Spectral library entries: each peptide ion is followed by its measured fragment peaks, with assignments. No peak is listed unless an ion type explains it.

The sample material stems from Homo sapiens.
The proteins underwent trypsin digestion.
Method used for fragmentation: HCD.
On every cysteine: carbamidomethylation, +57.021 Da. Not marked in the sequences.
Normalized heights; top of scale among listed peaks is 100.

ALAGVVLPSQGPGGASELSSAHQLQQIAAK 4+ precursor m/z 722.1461
101.072	11	Imm-Q
110.072	10	Imm-H
155.082	8	internal GP
157.098	13	internal GV
157.134	48	a(2)
185.093	9	internal PS
185.129	41	b(2)
228.135	14	internal AGV
256.166	22	b(3)
289.187	10	y(3)
295.140	15	internal PSQ-18
313.150	9	internal PSQ
313.187	11	b(4)
327.203	15	internal AGVV
341.219	10	internal LAGV
370.172	10	internal PSQG
384.261	17	y(4)-18
412.256	28	b(5)
511.325	30	b(6)
624.409	23	b(7)
631.667	55	y(19)^3
641.351	9	y(12)^2
650.673	20	y(20)^3
697.895	10	y(13)^2
754.722	100	y(23)^3
771.474	9	y(7)
792.417	34	y(24)^3
805.931	25	y(15)^2
869.959	23	y(17)^2
898.470	29	y(18)^2
899.533	7	y(8)
946.996	66	y(19)^2
975.507	69	y(20)^2
993.574	8	b(11)
1031.027	8	y(21)-17^2
1036.592	8	y(9)
1083.055	12	y(22)^2
1123.073	10	y(23)-17^2
1131.579	33	y(23)^2
1132.080	59	y(23)^2 iso1
Probability: 0.99

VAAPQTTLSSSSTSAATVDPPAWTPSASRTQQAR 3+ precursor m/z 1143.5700
143.118	2	a(2)
171.113	7	b(2)
226.119	9	internal PQ
242.150	4	b(3)
309.156	2	internal PQT-18
327.167	5	internal PQT
467.263	2	b(5)
541.301	2	internal PQTTL
550.300	2	b(6)-18
551.293	6	y(10)^2
568.310	1	b(6)
601.816	6	y(11)^2
694.857	1	y(12)^2
764.434	2	b(8)-18
782.443	3	b(8)
818.915	2	y(15)-17^2
827.428	100	y(15)^2
884.941	4	y(16)^2
984.996	3	y(18)^2
1056.035	2	y(20)^2
1063.193	20	y(31)^3
1086.867	4	y(32)^3
1099.552	2	y(21)^2
1150.078	3	y(22)^2
1193.592	3	y(23)^2
1237.105	5	y(24)^2
1280.623	6	y(25)^2
1315.629	2	y(26)-17^2
1324.139	13	y(26)^2
1380.687	7	y(27)^2
1431.210	4	y(28)^2
1481.722	5	y(29)^2
1594.281	3	y(31)^2
1653.849	5	y(15)
1654.846	5	y(15) iso1
Probability: 0.99